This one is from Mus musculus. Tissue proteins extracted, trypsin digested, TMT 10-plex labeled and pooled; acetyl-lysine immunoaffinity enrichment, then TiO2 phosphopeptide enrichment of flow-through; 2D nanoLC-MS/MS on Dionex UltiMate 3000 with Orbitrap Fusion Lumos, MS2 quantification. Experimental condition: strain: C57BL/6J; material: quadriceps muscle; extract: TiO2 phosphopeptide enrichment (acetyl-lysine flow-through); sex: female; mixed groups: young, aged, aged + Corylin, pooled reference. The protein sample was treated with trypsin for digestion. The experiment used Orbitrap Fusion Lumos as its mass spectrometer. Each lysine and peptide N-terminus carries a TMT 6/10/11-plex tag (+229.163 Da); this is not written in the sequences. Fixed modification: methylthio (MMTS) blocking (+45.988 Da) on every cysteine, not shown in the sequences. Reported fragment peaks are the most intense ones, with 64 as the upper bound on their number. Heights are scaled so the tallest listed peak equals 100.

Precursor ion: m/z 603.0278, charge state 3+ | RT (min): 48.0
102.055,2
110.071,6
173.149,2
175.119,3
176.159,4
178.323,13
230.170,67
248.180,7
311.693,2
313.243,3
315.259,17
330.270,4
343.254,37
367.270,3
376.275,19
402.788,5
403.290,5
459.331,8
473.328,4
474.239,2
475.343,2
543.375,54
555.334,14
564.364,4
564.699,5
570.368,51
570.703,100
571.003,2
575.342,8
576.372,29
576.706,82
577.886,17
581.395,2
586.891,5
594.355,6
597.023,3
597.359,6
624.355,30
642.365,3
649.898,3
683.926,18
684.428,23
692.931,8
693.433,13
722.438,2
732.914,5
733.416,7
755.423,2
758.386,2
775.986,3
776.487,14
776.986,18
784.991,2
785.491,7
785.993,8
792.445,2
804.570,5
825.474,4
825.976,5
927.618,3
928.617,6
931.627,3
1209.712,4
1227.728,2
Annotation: 376.275 [y1], 367.270 [y2++], 804.570 [y3], 402.788 [y3++], 459.331 [y4++], 543.375 [y6++], 732.914 [y9++], 343.254 [b1], 555.334 [b3], 577.886 [y7-H3PO4++], 683.926 [y9-H3PO4++], 624.355 [b4-H3PO4], 792.445 [b6-H3PO4], 315.259 [a1], 570.368 [precursor-H3PO4+++], 597.023 [precursor-H2O+++], 230.170 [cleaved tag], 570.703 [precursor-H3PO4+++ 13C], 597.359 [precursor-H2O+++ 13C], 684.428 [y9-H3PO4++ 13C], 733.416 [y9++ 13C]
Possible sequences:
1) LPDS[Phospho]PALAKK (99%)
Mods: phosphorylation on S4 | Chemical formula: C71[13C]12H143N15[15N]3O23P | Calculated mass: 1806.0625 Da | Mass error: -0.5 ppm | Share of listed intensity explained: 61% | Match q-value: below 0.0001 | Protein match: Stromal interaction molecule 1 (Stim1, P70302) | Position in protein: 572-581